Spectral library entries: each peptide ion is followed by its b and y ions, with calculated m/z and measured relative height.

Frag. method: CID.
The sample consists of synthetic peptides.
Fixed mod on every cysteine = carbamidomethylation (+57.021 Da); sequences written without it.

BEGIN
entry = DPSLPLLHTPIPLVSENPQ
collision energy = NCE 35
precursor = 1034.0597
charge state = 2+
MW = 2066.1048
peak_mz,RelativeIntensity,label
358.17,51,y3
413.20,34,b4
487.21,34,y4
536.30,34,b10^2
574.25,135,y5
623.34,51,b6
641.36,51,b12^2
673.32,85,y6
697.91,17,b13^2
736.42,68,b7
747.44,68,b14^2
779.44,17,y14^2
786.40,17,y7
790.96,34,b15^2
827.96,237,y15^2
855.48,85,b16^2
873.48,102,b8
883.45,762,y8
884.50,322,y16^2
912.50,339,b17^2
928.02,85,y17^2
961.03,796,b18^2
974.53,152,b9
976.55,288,y18^2
996.54,169,y9
1071.58,34,b10
1093.59,68,y10
1184.67,999,b11
1194.64,68,y11
1281.72,68,b12
1331.70,85,y12
1394.80,220,b13
1444.78,34,y13
1493.87,525,b14
1580.90,68,b15
1654.92,152,y15
1709.95,135,b16
1823.99,372,b17
1921.04,17,b18
END

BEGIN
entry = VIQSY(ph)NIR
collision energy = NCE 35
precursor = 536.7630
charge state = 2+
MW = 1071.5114
peak_mz,RelativeIntensity,label
175.12,30,y1
213.16,160,b2
288.20,20,y2
341.22,160,b3
402.25,50,y3
428.25,30,b4
430.69,999,y6^2
487.23,110,y7^2
645.28,90,y4
671.28,20,b5
732.31,519,y5
860.37,230,y6
898.41,50,b7
END

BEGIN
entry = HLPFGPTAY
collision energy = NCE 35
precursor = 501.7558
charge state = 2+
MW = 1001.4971
peak_mz,RelativeIntensity,label
182.08,418,y1
251.15,93,b2
253.12,139,y2
375.70,70,b7^2
411.22,604,b8^2
451.22,93,y4
495.27,139,b4
508.24,70,y5
552.29,116,b5
750.39,232,b7
752.36,46,y7
821.43,999,b8
END

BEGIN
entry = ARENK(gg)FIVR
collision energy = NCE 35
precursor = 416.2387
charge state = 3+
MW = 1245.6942
peak_mz,RelativeIntensity,label
175.12,110,y1
194.14,10,y3^2
228.15,50,b2
267.67,70,y4^2
274.19,470,y2
357.19,839,b3
387.27,999,y3
388.74,410,y5^2
430.72,440,b6^2
445.76,50,y6^2
471.23,180,b4
487.26,200,b7^2
510.29,20,y7^2
534.34,859,y4
536.80,100,b8^2
588.34,10,y8^2
713.37,50,b5
860.44,20,b6
END

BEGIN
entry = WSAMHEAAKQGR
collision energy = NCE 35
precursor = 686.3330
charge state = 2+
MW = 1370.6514
peak_mz,RelativeIntensity,label
232.14,100,y2
315.69,50,y6^2
345.16,100,b3
360.20,200,y3
442.69,50,b8^2
448.74,300,y8^2
476.20,100,b4
488.29,300,y4
514.26,300,y9^2
549.78,799,y10^2
559.33,400,y5
570.77,100,b10^2
593.29,400,y11^2
599.28,300,b11^2
613.26,500,b5
630.37,849,y6
742.30,450,b6
759.41,649,y7
813.33,250,b7
884.37,300,b8
896.47,999,y8
1012.47,150,b9
1027.51,200,y9
1098.55,150,y10
1197.55,250,b11
END

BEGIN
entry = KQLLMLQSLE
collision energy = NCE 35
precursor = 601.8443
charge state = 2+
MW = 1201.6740
peak_mz,RelativeIntensity,label
257.16,30,b2
261.14,180,y2
348.18,280,y3
370.24,220,b3
428.26,40,b7^2
471.78,270,b8^2
476.24,569,y4
483.33,999,b4
528.32,739,b9^2
589.32,859,y5
614.37,989,b5
720.36,599,y6
727.45,999,b6
833.44,260,y7
855.51,989,b7
942.54,549,b8
946.53,100,y8
1055.63,659,b9
END